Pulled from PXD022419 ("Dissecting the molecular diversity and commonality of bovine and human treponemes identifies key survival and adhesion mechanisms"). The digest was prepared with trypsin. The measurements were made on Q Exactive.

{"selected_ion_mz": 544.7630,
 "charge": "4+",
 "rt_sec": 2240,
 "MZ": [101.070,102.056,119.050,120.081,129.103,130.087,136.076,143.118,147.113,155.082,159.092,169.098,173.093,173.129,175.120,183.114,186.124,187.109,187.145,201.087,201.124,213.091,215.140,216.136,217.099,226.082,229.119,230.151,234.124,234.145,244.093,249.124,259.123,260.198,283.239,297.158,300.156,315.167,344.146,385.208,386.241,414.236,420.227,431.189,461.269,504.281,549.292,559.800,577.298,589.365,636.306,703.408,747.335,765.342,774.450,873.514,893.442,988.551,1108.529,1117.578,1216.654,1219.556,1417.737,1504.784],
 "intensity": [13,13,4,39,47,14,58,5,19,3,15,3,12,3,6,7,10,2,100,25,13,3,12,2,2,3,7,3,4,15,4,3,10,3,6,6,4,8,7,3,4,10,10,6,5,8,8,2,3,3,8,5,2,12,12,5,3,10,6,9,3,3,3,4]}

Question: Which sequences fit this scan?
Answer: {"GKEVYTNFENTKETDWSK": 0.99}

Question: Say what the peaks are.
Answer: y1 (147.113) | y2 (234.145) | y3 (420.227) | y5 (636.306) | y6 (765.342) | y7 (893.442) | y9 (1108.529) | b2 (186.124) | b3 (315.167) | b4 (414.236) | b5 (577.298) | y1-H2O (129.103) | y1-NH3 (130.087) | y2-H2O (216.136) | y4-H2O 2+ (259.123) | y6-H2O (747.335) | y10-H2O (1219.556) | b2-NH3 (169.098) | b3-H2O (297.158) | a4 (386.241) | imm E (102.056) | imm F (120.081) | imm Y (136.076) | imm W (159.092)
Further peaks fit a co-eluting peptide: TIAEVEDVANKSNIK (3+, m/z 544.29): b2 (215.140) | y2 (260.198) | y5 (589.365) | y6 (703.408) | y7 (774.450) | y8 (873.514) | y9 (988.551) | y11 (1216.654)